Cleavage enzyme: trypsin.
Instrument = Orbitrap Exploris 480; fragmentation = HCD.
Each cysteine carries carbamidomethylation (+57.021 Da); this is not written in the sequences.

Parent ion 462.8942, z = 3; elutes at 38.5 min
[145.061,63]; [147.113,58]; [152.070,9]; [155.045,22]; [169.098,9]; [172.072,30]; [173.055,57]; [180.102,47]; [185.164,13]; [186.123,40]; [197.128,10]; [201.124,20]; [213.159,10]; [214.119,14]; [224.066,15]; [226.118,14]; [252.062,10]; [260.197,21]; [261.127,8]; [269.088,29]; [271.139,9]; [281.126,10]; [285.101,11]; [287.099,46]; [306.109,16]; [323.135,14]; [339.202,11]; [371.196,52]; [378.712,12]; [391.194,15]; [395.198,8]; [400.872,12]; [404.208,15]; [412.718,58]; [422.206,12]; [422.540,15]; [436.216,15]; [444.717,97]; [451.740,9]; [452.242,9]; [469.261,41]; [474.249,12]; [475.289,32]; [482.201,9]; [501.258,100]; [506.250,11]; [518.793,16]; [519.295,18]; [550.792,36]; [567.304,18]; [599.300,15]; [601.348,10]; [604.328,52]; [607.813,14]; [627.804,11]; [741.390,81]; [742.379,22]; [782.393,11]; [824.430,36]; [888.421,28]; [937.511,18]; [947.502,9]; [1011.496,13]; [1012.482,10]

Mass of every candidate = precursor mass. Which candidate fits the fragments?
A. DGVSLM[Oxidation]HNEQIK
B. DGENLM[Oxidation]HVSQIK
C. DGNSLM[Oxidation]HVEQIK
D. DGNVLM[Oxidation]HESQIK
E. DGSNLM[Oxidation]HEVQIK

Answer: D
Series b and y, matched ions: 4 for A, 5 for B, 6 for C, 13 for D and 4 for E.

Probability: 99%
Peaks accounted for: 147.11 [y1 +K]; 260.20 [y2 +I]; 475.29 [y4 +SQ]; 604.33 [y5 +E]; 741.39 [y6 +H]; 371.20 [y6^2]; 888.42 [y7 +M[Oxidation]]; 444.72 [y7^2]; 501.26 [y8^2 +L]; 550.79 [y9^2 +V]; 607.81 [y10^2 +N]; 173.06 [b2 +DG]; 287.10 [b3 +N]; 824.43 [y7-CH4SO]; 412.72 [y7-CH4SO^2]; 937.51 [y8-CH4SO]; 469.26 [y8-CH4SO^2]; 518.79 [y9-CH4SO^2]; 599.30 [y10-NH3^2]; 627.80 [y11-NH3^2]; 155.05 [b2-H2O]; 269.09 [b3-H2O]; 145.06 [a2]; 172.07 [internal GN]; 185.16 [internal VL-CO]; 186.12 [internal NV-CO]; 213.16 [internal VL]; 214.12 [internal NV]; 261.13 [internal LM[Oxidation]]; 271.14 [internal GNV]; 285.10 [internal M[Oxidation]H]; 482.20 [internal HESQ]; 519.30 [y9-CH4SO^2 M+1]